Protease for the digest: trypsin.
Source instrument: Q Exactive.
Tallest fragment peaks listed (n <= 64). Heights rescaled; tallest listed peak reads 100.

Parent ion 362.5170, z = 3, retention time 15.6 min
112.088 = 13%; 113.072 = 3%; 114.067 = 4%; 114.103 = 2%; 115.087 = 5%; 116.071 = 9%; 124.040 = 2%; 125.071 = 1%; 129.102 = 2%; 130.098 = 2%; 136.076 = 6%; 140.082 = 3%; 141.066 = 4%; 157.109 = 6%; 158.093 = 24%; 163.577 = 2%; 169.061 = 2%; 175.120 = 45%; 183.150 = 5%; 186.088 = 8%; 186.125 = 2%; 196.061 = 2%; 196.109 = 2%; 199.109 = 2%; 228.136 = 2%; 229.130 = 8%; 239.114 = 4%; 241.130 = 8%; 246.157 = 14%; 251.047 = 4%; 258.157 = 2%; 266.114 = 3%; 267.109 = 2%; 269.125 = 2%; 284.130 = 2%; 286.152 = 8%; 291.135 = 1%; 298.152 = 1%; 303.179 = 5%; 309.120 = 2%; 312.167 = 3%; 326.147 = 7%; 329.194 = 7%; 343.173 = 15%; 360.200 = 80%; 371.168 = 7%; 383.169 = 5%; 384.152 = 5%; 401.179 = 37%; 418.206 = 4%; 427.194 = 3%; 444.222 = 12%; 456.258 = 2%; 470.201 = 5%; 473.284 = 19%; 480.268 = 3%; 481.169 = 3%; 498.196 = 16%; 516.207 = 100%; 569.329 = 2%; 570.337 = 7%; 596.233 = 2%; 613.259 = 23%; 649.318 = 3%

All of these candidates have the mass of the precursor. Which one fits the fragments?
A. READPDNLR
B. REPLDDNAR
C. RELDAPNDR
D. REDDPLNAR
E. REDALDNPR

Answer: D

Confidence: almost certain
Assignments: imm(R-NH3) = 112.088; y1-H2O+ = 157.109; y1-NH3+ = 158.093; y1+ = 175.120; int. NA = 186.088; int. LN = 228.136; y2-NH3+ = 229.130; y2+ = 246.157; a2+ = 258.157; b2-NH3+ = 269.125; b2+ = 286.152; y3-NH3+ = 343.173; y3+ = 360.200; b3-H2O+ = 383.169; b3-NH3+ = 384.152; b3+ = 401.179; y4-NH3+ = 456.258; y4+ = 473.284; b4-H2O+ = 498.196; b4+ = 516.207; y5+ = 570.337; b5-NH3+ = 596.233; b5+ = 613.259